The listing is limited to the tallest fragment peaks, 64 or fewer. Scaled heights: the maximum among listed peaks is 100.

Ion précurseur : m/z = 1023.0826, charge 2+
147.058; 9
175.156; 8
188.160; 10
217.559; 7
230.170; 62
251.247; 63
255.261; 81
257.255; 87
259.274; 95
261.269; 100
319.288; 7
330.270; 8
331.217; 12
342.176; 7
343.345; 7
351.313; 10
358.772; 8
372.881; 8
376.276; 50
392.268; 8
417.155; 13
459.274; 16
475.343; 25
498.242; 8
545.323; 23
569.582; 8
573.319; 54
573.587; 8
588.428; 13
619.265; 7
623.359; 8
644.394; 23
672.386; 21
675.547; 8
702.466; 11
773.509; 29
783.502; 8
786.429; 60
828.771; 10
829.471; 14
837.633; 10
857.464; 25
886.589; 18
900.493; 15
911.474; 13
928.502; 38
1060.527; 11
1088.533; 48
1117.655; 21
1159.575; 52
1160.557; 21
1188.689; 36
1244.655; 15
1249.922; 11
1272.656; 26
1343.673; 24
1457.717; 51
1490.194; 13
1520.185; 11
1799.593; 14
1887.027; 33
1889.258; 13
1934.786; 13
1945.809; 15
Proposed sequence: [TMT6plex]-TQNVNAAC[Carbamidomethyl]AIANIVK[TMT6plex]
Certainty: confident, 99%
PTMs: a TMT 6/10/11-plex tag on the N-terminus, carbamidomethylation on C8 and a TMT 6/10/11-plex tag on K15
Elemental formula: C82[13C]8H155N23[15N]2O26S
Calculated mass: 2044.1505 Da
Precursor error: +0.1 ppm
Matched intensity: 51%
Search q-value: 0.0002
Peak labels:
147.058; 9 = unassigned
175.156; 8 = unassigned
188.160; 10 = unassigned
217.559; 7 = unassigned
230.170; 62 = cleaved tag
251.247; 63 = unassigned
255.261; 81 = unassigned
257.255; 87 = unassigned
259.274; 95 = unassigned
261.269; 100 = unassigned
319.288; 7 = unassigned
330.270; 8 = unassigned
331.217; 12 = b1
342.176; 7 = internal-QNV
343.345; 7 = unassigned
351.313; 10 = unassigned
358.772; 8 = unassigned
372.881; 8 = unassigned
376.276; 50 = y1
392.268; 8 = unassigned
417.155; 13 = internal-NAAC[Carbamidomethyl]
459.274; 16 = b2
475.343; 25 = y2
498.242; 8 = unassigned
545.323; 23 = a3
569.582; 8 = unassigned
573.319; 54 = b3
573.587; 8 = unassigned
588.428; 13 = y3
619.265; 7 = unassigned
623.359; 8 = unassigned
644.394; 23 = a4
672.386; 21 = b4
675.547; 8 = unassigned
702.466; 11 = y4
773.509; 29 = y5
783.502; 8 = unassigned
786.429; 60 = b5
828.771; 10 = unassigned
829.471; 14 = a6
837.633; 10 = unassigned
857.464; 25 = b6
886.589; 18 = y6
900.493; 15 = unassigned
911.474; 13 = b7-NH3
928.502; 38 = b7
1060.527; 11 = unassigned
1088.533; 48 = b8
1117.655; 21 = y8
1159.575; 52 = b9
1160.557; 21 = unassigned
1188.689; 36 = y9
1244.655; 15 = a10
1249.922; 11 = unassigned
1272.656; 26 = b10
1343.673; 24 = b11
1457.717; 51 = b12
1490.194; 13 = unassigned
1520.185; 11 = unassigned
1799.593; 14 = unassigned
1887.027; 33 = unassigned
1889.258; 13 = unassigned
1934.786; 13 = unassigned
1945.809; 15 = unassigned

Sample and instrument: Species sampled: Mytilus galloprovincialis. Sample details: run type: fraction series; material: gills; mixed conditions: control, solvent control (acetone) and TDCPP 10 µg/L at 7 and 28 days; extract: high pH reversed-phase peptide fraction; fraction: fraction 7. Digestion: trypsin. Acquisition instrument: LTQ Orbitrap Elite.